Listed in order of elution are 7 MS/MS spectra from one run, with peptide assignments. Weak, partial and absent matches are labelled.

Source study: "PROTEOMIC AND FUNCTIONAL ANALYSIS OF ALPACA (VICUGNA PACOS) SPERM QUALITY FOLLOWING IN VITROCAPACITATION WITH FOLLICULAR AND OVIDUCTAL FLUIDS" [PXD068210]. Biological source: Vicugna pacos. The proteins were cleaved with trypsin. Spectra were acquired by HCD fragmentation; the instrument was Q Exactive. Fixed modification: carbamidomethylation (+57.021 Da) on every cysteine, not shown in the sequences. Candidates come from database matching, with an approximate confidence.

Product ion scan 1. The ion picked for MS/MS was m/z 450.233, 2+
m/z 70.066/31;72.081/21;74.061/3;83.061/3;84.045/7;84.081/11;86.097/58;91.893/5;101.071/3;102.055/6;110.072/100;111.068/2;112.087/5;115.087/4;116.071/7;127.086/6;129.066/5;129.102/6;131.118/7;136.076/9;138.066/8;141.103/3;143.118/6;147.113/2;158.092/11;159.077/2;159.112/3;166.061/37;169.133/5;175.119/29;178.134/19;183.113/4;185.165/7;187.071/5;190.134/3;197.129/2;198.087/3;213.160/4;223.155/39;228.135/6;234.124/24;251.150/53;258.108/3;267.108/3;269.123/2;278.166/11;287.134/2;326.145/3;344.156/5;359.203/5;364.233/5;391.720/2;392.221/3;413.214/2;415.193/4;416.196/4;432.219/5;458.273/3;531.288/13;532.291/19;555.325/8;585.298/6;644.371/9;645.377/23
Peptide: AGSVPESPR
Match confidence: 0.30
Observed mass: 898.451 Da
Fragment matches:
m/z 70.066/31 (immonium P);72.081/21 (immonium V);74.061/3 (?);83.061/3 (?);84.045/7 (immonium E-H2O);84.081/11 (?);86.097/58 (?);91.893/5 (?);101.071/3 (a2);102.055/6 (immonium E);110.072/100 (?);111.068/2 (?);112.087/5 (immonium R-NH3);115.087/4 (?);116.071/7 (?);127.086/6 (?);129.066/5 (b2);129.102/6 (?);131.118/7 (?);136.076/9 (?);138.066/8 (?);141.103/3 (?);143.118/6 (?);147.113/2 (?);158.092/11 (y1-NH3);159.077/2 (?);159.112/3 (?);166.061/37 (?);169.133/5 (?);175.119/29 (y1);178.134/19 (?);183.113/4 (?);185.165/7 (?);187.071/5 (?);190.134/3 (?);197.129/2 (?);198.087/3 (b3-H2O);213.160/4 (?);223.155/39 (?);228.135/6 (?);234.124/24 (?);251.150/53 (?);258.108/3 (?);267.108/3 (?);269.123/2 (?);278.166/11 (?);287.134/2 (?);326.145/3 (?);344.156/5 (?);359.203/5 (y3);364.233/5 (?);391.720/2 (?);392.221/3 (?);413.214/2 (?);415.193/4 (?);416.196/4 (?);432.219/5 (?);458.273/3 (?);531.288/13 (?);532.291/19 (?);555.325/8 (?);585.298/6 (y5);644.371/9 (?);645.377/23 (?)

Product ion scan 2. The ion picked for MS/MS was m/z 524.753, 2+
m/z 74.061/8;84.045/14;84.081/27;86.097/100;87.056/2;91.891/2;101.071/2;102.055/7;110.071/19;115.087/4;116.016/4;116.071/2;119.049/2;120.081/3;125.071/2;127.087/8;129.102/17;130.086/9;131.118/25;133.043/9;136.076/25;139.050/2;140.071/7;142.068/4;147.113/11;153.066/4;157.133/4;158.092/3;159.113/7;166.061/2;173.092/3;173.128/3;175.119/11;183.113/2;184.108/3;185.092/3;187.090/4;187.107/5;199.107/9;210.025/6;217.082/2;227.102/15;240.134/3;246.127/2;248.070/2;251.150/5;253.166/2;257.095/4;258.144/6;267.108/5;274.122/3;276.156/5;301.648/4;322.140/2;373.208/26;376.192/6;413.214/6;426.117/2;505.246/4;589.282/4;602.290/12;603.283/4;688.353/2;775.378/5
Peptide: LCSVSEPEK
Match confidence: 0.99
Bond coverage: 6 of 8; Protein match: Albumin (ALB, A0A6I9IHM8); Observed mass: 1047.491 Da; Peptide ends: one end was not made by the enzyme
Fragment matches:
m/z 74.061/8 (?);84.045/14 (immonium E-H2O);84.081/27 (immonium K-NH3);86.097/100 (immonium L/I);87.056/2 (?);91.891/2 (?);101.071/2 (?);102.055/7 (immonium E);110.071/19 (?);115.087/4 (?);116.016/4 (?);116.071/2 (?);119.049/2 (?);120.081/3 (?);125.071/2 (?);127.087/8 (?);129.102/17 (y1-H2O);130.086/9 (y1-NH3);131.118/25 (?);133.043/9 (immonium C(cam));136.076/25 (?);139.050/2 (?);140.071/7 (?);142.068/4 (?);147.113/11 (y1);153.066/4 (?);157.133/4 (?);158.092/3 (?);159.113/7 (?);166.061/2 (?);173.092/3 (?);173.128/3 (?);175.119/11 (?);183.113/2 (?);184.108/3 (?);185.092/3 (?);187.090/4 (?);187.107/5 (?);199.107/9 (?);210.025/6 (?);217.082/2 (?);227.102/15 (?);240.134/3 (?);246.127/2 (a2);248.070/2 (?);251.150/5 (?);253.166/2 (?);257.095/4 (?);258.144/6 (y2-H2O);267.108/5 (?);274.122/3 (b2);276.156/5 (y2);301.648/4 (?);322.140/2 (?);373.208/26 (y3);376.192/6 (?);413.214/6 (?);426.117/2 (?);505.246/4 (?);589.282/4 (y5);602.290/12 (?);603.283/4 (?);688.353/2 (y6);775.378/5 (y7)

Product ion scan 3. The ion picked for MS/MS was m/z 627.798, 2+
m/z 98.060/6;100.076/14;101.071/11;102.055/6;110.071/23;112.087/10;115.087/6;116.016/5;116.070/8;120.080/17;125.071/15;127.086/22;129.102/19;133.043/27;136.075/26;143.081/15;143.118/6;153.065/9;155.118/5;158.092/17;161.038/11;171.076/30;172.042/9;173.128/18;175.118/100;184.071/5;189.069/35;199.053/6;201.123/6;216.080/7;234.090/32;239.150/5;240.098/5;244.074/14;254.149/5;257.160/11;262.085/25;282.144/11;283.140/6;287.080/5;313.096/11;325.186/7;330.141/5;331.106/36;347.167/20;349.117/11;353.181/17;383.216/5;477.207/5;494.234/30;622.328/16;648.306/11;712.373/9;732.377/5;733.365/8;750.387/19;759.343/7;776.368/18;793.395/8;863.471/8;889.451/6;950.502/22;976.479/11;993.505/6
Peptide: none found
Observed mass: 1253.581 Da

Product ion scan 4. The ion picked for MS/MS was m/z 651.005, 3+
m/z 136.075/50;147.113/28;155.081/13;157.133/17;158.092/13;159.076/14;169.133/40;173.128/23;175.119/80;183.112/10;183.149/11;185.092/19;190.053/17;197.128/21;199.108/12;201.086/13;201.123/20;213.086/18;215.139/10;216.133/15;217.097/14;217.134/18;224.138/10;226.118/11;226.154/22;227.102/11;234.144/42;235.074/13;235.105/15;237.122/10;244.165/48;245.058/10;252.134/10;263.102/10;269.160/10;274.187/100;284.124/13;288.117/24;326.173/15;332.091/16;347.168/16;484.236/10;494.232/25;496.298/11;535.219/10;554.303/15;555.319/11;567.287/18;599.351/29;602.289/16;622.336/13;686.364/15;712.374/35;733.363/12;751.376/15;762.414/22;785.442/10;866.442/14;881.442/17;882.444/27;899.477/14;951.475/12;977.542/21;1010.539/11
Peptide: FDPVTGEVQSKYPLDVR isolated at M+1
Match confidence: 0.85
Bond coverage: 6 of 16; Protein match: Hemopexin (HPX, A0A6I9I7Y0); Observed mass: 1949.993 Da (M+1 peak)
Fragment matches:
m/z 136.075/50 (immonium Y);147.113/28 (?);155.081/13 (?);157.133/17 (?);158.092/13 (y1-NH3);159.076/14 (?);169.133/40 (?);173.128/23 (?);175.119/80 (y1);183.112/10 (?);183.149/11 (?);185.092/19 (?);190.053/17 (?);197.128/21 (?);199.108/12 (?);201.086/13 (?);201.123/20 (?);213.086/18 (?);215.139/10 (?);216.133/15 (?);217.097/14 (?);217.134/18 (?);224.138/10 (?);226.118/11 (?);226.154/22 (?);227.102/11 (?);234.144/42 (?);235.074/13 (?);235.105/15 (a2);237.122/10 (?);244.165/48 (?);245.058/10 (?);252.134/10 (?);263.102/10 (b2);269.160/10 (?);274.187/100 (y2);284.124/13 (?);288.117/24 (internal-TGE);326.173/15 (internal-PLD);332.091/16 (?);347.168/16 (?);484.236/10 (internal-PVTGE);494.232/25 (?);496.298/11 (?);535.219/10 (?);554.303/15 (?);555.319/11 (?);567.287/18 (?);599.351/29 (y5);602.289/16 (?);622.336/13 (?);686.364/15 (?);712.374/35 (?);733.363/12 (?);751.376/15 (?);762.414/22 (y6);785.442/10 (?);866.442/14 (?);881.442/17 (?);882.444/27 (?);899.477/14 (?);951.475/12 (?);977.542/21 (y8);1010.539/11 (?)

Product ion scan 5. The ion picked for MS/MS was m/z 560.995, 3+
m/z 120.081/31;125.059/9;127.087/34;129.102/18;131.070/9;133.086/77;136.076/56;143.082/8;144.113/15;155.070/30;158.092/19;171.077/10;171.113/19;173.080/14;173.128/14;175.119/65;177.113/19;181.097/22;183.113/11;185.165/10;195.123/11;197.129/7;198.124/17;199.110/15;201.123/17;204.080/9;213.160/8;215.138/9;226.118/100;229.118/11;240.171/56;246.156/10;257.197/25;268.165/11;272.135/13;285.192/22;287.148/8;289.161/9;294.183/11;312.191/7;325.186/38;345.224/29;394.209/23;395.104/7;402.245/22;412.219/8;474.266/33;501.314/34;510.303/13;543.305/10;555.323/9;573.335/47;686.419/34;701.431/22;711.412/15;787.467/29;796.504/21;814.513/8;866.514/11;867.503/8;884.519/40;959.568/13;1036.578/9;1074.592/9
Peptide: K(+43.01)LPQVSTPTLVEVAR
Match confidence: 0.85
Lower-ranked matches: (+43.01)-KLPQVSTPTLVEVAR - 0.05
These differ only in where the modification sits.
Bond coverage: 10 of 14; Protein match: Albumin (ALB, A0A6I9IHM8); Observed mass: 1679.963 Da
Fragment matches, taking the likeliest candidate:
m/z 120.081/31 (?);125.059/9 (?);127.087/34 (?);129.102/18 (?);131.070/9 (?);133.086/77 (?);136.076/56 (?);143.082/8 (?);144.113/15 (a1);155.070/30 (?);158.092/19 (y1-NH3);171.077/10 (?);171.113/19 (?);173.080/14 (?);173.128/14 (?);175.119/65 (y1);177.113/19 (?);181.097/22 (?);183.113/11 (b3-NH3 2+);185.165/10 (?);195.123/11 (?);197.129/7 (?);198.124/17 (?);199.110/15 (?);201.123/17 (?);204.080/9 (?);213.160/8 (?);215.138/9 (?);226.118/100 (?);229.118/11 (?);240.171/56 (?);246.156/10 (y2);257.197/25 (a2);268.165/11 (b2-NH3);272.135/13 (?);285.192/22 (b2);287.148/8 (?);289.161/9 (?);294.183/11 (internal-PTL-H2O);312.191/7 (internal-PTL);325.186/38 (internal-PQV);345.224/29 (y3);394.209/23 (?);395.104/7 (?);402.245/22 (?);412.219/8 (internal-PQVS);474.266/33 (y4);501.314/34 (?);510.303/13 (b4);543.305/10 (?);555.323/9 (p-NH3 3+);573.335/47 (y5);686.419/34 (y6);701.431/22 (?);711.412/15 (?);787.467/29 (y7);796.504/21 (?);814.513/8 (?);866.514/11 (y8-H2O);867.503/8 (?);884.519/40 (y8);959.568/13 (?);1036.578/9 (?);1074.592/9 (?)

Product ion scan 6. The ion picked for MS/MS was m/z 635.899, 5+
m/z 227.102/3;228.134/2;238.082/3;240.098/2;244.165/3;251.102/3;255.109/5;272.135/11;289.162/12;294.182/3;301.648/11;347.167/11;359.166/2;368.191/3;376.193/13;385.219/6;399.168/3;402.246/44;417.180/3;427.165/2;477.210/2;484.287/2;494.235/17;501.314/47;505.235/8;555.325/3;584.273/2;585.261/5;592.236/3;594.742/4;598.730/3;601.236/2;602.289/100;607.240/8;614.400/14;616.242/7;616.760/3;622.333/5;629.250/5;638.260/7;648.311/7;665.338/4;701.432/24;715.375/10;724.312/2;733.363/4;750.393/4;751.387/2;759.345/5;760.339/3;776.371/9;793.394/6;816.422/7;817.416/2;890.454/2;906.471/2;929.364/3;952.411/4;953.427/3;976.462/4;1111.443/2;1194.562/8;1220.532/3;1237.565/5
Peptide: VGTKCCTLPESN(+0.98)RMSCAEDYLSLVLNR isolated at M+1
Match confidence: 0.55
Observed mass: 3174.459 Da (M+1 peak)
Fragment matches:
m/z 227.102/3 (?);228.134/2 (?);238.082/3 (?);240.098/2 (?);244.165/3 (?);251.102/3 (?);255.109/5 (?);272.135/11 (y2-NH3);289.162/12 (y2);294.182/3 (?);301.648/11 (?);347.167/11 (?);359.166/2 (internal-SN(+0.98)R);368.191/3 (?);376.193/13 (?);385.219/6 (y3-NH3);399.168/3 (?);402.246/44 (y3);417.180/3 (?);427.165/2 (?);477.210/2 (?);484.287/2 (y4-NH3);494.235/17 (?);501.314/47 (y4);505.235/8 (?);555.325/3 (?);584.273/2 (y24 5+);585.261/5 (internal-PESN(+0.98)R);592.236/3 (?);594.742/4 (?);598.730/3 (?);601.236/2 (?);602.289/100 (?);607.240/8 (?);614.400/14 (y5);616.242/7 (?);616.760/3 (?);622.333/5 (?);629.250/5 (?);638.260/7 (?);648.311/7 (?);665.338/4 (?);701.432/24 (y6);715.375/10 (?);724.312/2 (?);733.363/4 (?);750.393/4 (?);751.387/2 (?);759.345/5 (?);760.339/3 (?);776.371/9 (?);793.394/6 (?);816.422/7 (?);817.416/2 (?);890.454/2 (?);906.471/2 (?);929.364/3 (?);952.411/4 (?);953.427/3 (?);976.462/4 (?);1111.443/2 (?);1194.562/8 (?);1220.532/3 (?);1237.565/5 (?)

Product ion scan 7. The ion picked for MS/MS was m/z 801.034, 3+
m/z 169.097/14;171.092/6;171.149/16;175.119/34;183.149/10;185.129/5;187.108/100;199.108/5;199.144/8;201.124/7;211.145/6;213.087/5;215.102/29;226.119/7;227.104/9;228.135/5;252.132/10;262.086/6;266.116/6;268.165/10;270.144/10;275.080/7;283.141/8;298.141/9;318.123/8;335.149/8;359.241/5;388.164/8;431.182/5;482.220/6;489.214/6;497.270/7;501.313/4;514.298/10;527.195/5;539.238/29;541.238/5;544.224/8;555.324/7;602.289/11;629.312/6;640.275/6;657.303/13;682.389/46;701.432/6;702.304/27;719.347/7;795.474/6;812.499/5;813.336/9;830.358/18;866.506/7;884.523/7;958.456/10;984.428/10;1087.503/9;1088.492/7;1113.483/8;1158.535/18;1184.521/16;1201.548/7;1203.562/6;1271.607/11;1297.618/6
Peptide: unknown
Observed mass: 2400.080 Da